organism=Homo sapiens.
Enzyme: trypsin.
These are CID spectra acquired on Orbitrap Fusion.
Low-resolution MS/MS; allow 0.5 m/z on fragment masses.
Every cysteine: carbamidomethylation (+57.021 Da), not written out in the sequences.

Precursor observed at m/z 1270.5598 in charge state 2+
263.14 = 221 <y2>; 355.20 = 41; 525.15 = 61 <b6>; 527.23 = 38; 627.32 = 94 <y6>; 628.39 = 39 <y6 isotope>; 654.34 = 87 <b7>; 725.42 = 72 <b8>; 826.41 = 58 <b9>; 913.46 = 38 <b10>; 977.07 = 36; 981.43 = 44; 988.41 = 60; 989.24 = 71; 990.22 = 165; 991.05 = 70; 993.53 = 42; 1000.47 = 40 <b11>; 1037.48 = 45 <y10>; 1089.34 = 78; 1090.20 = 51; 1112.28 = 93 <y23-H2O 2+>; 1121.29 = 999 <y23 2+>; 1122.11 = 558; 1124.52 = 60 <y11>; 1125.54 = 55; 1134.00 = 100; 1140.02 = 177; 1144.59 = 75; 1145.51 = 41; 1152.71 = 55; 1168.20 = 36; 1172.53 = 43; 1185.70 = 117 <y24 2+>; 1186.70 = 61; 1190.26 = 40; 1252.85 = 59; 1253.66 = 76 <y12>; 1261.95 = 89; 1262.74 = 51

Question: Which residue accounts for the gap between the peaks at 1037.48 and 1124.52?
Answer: The gap amounts to 87.04; the matching residue is serine (S) at residue mass 87.03.

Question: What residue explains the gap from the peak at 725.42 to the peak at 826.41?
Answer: Difference 100.99, in line with threonine (T) (residue mass 101.05).

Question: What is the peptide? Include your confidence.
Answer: VAEPGAEATSSTGEESGSEHPPAVPM[+15.9949]
Certainty: probable, 90%
Lower-ranked matches: VAEPGAEATSSTGEESGSEHPPAVP[+15.9949]M (outside chance, 5%)

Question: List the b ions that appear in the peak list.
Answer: b6, b7, b8, b9, b10 and b11.

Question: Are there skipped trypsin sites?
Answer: No, none.